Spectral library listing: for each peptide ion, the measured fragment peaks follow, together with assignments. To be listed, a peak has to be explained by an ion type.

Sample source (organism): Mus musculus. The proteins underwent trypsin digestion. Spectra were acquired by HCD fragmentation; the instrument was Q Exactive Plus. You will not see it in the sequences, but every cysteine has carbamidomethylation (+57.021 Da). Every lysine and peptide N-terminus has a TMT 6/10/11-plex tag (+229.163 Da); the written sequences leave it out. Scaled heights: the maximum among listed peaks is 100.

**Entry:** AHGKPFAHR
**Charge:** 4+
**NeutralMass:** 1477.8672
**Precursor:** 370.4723
M/Z	Relative intensity	ion
110.071	31	imm H
158.092	5	y(1)-NH3+
175.118	31	y(1)+
209.102	4	int. AH
219.636	50	b(2)++
230.169	100	intact tag
248.147	7	b(3)++
273.211	10	a(1)+
284.852	4	b(4)+++
295.150	4	y(2)-NH3+
301.206	18	b(1)+
312.176	4	y(2)+
314.169	6	y(5)++
383.213	10	y(3)+
426.774	25	b(4)++
495.285	4	b(3)+
521.311	4	y(7)++
530.281	19	y(4)+
627.333	11	y(5)+
//
Chance of being right: 0.99

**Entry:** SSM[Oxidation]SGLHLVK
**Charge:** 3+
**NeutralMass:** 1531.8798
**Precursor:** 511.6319
M/Z	Relative intensity	ion
110.071	100	imm H
223.154	12	int. LH-CO
230.169	14	intact tag
251.149	11	int. LH
317.200	2	b(1)+
363.245	12	y(4)++
376.239	4	a(2)+
376.274	35	y(1)+
404.232	3	b(2)+
448.297	2	y(6)++
473.235	7	b(7)++
475.342	58	y(2)+
487.269	2	b(3)-CH4SO+
490.298	13	precursor-CH4SO+++
551.265	2	b(3)+
574.301	3	b(4)-CH4SO+
588.425	40	y(3)+
631.322	25	b(5)-CH4SO+
695.319	13	b(5)+
725.483	7	y(4)+
744.404	27	b(6)-CH4SO+
780.409	6	a(6)+
808.402	13	b(6)+
//
Chance of being right: 0.99

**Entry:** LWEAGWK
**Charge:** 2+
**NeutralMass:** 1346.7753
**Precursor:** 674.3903
M/Z	Relative intensity	ion
159.091	20	imm W
230.170	100	intact tag
315.258	19	a(1)+
343.253	39	b(1)+
376.274	32	y(1)+
529.327	6	b(2)+
562.355	8	y(2)+
619.375	9	y(3)+
658.373	12	b(3)+
690.412	11	y(4)+
729.408	5	b(4)+
786.432	6	b(5)+
819.454	6	y(5)+
1005.532	11	y(6)+
//
Chance of being right: 0.99